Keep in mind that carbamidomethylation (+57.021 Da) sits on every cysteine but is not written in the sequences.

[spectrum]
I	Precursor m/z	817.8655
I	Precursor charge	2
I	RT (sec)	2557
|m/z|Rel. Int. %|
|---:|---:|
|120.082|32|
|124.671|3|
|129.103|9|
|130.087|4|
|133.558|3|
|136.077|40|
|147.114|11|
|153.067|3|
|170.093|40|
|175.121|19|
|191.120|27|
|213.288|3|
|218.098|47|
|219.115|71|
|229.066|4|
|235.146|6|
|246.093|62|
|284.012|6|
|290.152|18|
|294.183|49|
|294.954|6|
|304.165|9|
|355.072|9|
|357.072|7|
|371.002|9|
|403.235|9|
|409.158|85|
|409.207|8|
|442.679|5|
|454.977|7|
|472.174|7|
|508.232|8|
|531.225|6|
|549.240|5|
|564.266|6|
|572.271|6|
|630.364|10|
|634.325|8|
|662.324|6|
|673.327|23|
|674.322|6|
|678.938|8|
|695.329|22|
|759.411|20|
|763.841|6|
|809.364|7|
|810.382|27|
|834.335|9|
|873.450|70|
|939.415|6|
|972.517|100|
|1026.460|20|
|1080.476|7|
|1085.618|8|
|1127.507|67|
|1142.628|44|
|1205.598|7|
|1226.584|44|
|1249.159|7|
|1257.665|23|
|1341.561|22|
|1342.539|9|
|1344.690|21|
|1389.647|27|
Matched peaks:
147.11: y1+
294.18: y2+
409.21: y3+
572.27: y4+
673.33: y5+
810.38: y6+
939.42: y7+
1026.46: y8+
1127.51: y9+
564.27: y9++
1226.58: y10+
1389.65: y11+
695.33: y11++
246.09: b2+
409.16: b3+
508.23: b4+
1341.56: b11+
129.10: y1-H2O+
130.09: y1-NH3+
229.07: b2-NH3+
218.10: a2+
809.36: prec-NH3++
531.23: internal EHTY
120.08: imm F
136.08: imm Y
Plausible peptides:
* NMYVTSEHTYDFK [99%]
Mods: none
Formula: C73H103N17O24S
Precursor error: +5.0 ppm
Taxon: Homo sapiens

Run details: The analysed material came from Homo sapiens. Fragmentation mode: HCD.